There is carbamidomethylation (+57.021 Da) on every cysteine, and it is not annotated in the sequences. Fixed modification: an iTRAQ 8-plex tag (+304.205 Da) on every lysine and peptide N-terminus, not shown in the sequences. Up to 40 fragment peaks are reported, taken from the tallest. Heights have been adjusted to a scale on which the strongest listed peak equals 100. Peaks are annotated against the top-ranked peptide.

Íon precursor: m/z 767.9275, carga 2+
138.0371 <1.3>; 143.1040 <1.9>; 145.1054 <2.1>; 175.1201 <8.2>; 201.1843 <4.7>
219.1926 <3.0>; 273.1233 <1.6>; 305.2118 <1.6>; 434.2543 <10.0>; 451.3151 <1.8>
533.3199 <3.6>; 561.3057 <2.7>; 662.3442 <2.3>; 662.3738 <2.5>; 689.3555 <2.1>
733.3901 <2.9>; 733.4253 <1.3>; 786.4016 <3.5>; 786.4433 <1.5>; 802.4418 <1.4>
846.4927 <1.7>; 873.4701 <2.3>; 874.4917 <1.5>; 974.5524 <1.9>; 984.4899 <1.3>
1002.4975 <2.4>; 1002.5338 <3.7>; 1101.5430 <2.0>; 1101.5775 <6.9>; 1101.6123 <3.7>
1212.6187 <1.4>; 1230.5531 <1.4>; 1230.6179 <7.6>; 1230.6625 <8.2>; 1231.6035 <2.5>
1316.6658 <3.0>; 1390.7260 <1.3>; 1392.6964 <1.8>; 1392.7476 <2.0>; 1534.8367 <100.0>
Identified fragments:
m/z 175.1201: y1 +R
m/z 561.3057: y5
m/z 689.3555: y6 +Q
m/z 802.4418: y7 +L
m/z 873.4701: y8 +A
m/z 1002.5338: y9 +E
m/z 1101.5775: y10 +V
m/z 434.2543: b1 +E
m/z 533.3199: b2 +V
m/z 662.3738: b3 +E
m/z 733.3901: b4 +A
m/z 846.4927: b5 +L
m/z 974.5524: b6 +Q
m/z 273.1233: y2-NH3
m/z 1534.8367: precursor
m/z 305.2118: whole tag
Proposed peptide: EVEALQSALDR
Reliability: confident
Modified residues: only the fixed ones
Chemical formula: C58[13C]7H111N18[15N]O23
Calculated mass: 1533.8305 Da
Mass error: +6.5 ppm
Share of listed intensity explained: 71%
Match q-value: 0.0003
Observed mass: 1533.840 Da
Order not shown by the fragments: S7-D10

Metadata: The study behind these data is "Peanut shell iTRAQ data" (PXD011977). The analysed material came from Arachis hypogaea. Conditions of this sample: run type: fraction series; material: shell; extract: high-pH reversed-phase peptide fraction; itraq channels: mixed treatment conditions. The proteins underwent trypsin digestion. Run on TripleTOF 5600.